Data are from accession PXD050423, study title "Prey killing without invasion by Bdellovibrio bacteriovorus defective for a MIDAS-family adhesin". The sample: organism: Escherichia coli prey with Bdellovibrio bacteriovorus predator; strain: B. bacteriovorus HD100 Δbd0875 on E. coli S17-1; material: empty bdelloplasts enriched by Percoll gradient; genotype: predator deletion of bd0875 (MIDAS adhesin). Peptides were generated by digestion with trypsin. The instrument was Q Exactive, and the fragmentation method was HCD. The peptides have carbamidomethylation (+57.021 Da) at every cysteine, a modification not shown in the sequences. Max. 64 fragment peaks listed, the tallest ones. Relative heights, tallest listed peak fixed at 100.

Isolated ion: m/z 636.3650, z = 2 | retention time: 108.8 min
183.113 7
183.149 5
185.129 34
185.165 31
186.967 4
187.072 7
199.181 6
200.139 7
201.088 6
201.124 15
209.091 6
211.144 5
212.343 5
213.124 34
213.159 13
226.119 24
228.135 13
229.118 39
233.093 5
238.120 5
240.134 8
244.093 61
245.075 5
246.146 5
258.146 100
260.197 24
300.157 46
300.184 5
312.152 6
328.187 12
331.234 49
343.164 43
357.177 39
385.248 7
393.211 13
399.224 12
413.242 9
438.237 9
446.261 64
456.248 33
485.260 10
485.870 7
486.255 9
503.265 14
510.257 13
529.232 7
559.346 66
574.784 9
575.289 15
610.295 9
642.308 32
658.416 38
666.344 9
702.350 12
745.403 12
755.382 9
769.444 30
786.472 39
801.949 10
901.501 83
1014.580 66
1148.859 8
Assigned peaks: b3 258.146, y8 901.501, y5 559.346, y9 1014.580, y4 446.261, internal-DQ 244.093, y3 331.234, internal-LDA 300.157, internal-DQV 343.164, internal-LD 229.118, y7 786.472, internal-LDQ 357.177, y6 658.416, internal-AL 185.129, internal-VLDQ 456.248, internal-VL-CO 185.165, y7-NH3 769.444, y2 260.197, internal-LD-CO 201.124, internal-VL 213.159, internal-QV 228.135, internal-VLDA 399.224, internal-VLD 328.187, b5 486.255, internal-LDAL 413.242, b3-H2O 240.134, internal-QV-CO 200.139, internal-DA 187.072
Candidate: TGVLDQVLDALK
Match confidence: very high
Modified residues: none
Precursor error: +1.7 ppm
Share of listed intensity explained: 74%
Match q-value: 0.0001
Measured neutral mass: 1270.715 Da